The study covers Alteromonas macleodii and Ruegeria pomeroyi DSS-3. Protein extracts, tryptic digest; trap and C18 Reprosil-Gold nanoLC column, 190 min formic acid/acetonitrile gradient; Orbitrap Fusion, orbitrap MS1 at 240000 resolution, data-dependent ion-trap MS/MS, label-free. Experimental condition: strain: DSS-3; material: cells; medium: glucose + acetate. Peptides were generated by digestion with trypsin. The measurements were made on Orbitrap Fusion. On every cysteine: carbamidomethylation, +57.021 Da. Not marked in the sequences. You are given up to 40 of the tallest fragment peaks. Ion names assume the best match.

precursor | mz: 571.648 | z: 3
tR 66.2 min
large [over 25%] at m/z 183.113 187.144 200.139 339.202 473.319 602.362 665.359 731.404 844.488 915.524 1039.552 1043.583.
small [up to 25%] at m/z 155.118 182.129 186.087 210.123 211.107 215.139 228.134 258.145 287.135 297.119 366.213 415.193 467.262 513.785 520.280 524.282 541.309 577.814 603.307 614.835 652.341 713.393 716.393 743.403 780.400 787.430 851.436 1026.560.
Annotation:
186.087 → int(GQ)
200.139 → a2
210.123 → b2-H2O
211.107 → b2-NH3
228.134 → b2
258.145 → int(GVT)
287.135 → int(TGQ)
415.193 → int(TGQQ)
467.262 → b5-H2O
473.319 → y4
513.785 → y9-NH3 2+
524.282 → b6-H2O
577.814 → y10-NH3 2+
602.362 → y5
614.835 → y11 2+
652.341 → b7-H2O
665.359 → y12 2+
713.393 → y6-H2O
731.404 → y6
743.403 → y14 2+
780.400 → b8-H2O
844.488 → y7
851.436 → b9-H2O
915.524 → y8
1026.560 → y9-NH3
1043.583 → y9
Proposed sequence: QVGVTGQQAIEEGLRK - firm, 99%
Modifications: none
Chemical formula: C72H125N23O25
Theoretical neutral mass: 1711.9217 Da
Matched intensity: 72%
Bond coverage: 9 of 15
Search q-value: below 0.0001
Taxon: Ruegeria pomeroyi
Measured neutral mass: 1711.922 Da
Residues whose order the peaks leave open: Q1-V2, G3-V4, G6-Q7, G13-K16